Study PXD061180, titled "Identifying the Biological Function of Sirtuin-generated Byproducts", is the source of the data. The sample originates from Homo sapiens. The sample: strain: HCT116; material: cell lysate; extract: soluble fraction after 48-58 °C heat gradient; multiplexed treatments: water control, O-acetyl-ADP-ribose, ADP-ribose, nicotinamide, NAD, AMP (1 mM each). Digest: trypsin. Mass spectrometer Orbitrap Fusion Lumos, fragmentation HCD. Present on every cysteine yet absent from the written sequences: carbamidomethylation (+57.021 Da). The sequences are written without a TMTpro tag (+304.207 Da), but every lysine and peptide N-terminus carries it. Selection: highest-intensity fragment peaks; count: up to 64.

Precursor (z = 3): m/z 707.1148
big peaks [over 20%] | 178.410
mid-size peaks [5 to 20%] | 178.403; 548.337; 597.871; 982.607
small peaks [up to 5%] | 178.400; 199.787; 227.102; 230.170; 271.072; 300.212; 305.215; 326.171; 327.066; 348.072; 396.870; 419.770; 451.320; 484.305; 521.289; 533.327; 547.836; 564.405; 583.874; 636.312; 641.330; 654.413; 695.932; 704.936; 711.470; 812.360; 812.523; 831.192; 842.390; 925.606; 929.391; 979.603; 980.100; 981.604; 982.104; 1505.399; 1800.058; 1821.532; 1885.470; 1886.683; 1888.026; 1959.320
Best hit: KTEQVITFLK
Confidence: 0.99
Alternative assignments: n/a
Modified residues: only the fixed ones; Calculated monoisotopic mass: 2118.3234 Da; Explained intensity: 18%; Cleavages seen: 7 of 9; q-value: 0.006; Organism: Homo sapiens; Observed mass: 2118.323 Da; Order taken from the database: K1-E3
Labelled peaks: intact tag at 305.215 | y1 at 451.320 | b3++ at 484.305 | b4++ at 548.337 | y2 at 564.405 | b5++ at 597.871 | b6++ at 654.413 | b7-H2O++ at 695.932 | b7++ at 704.936 | y3 at 711.470 | y4 at 812.523 | y5 at 925.606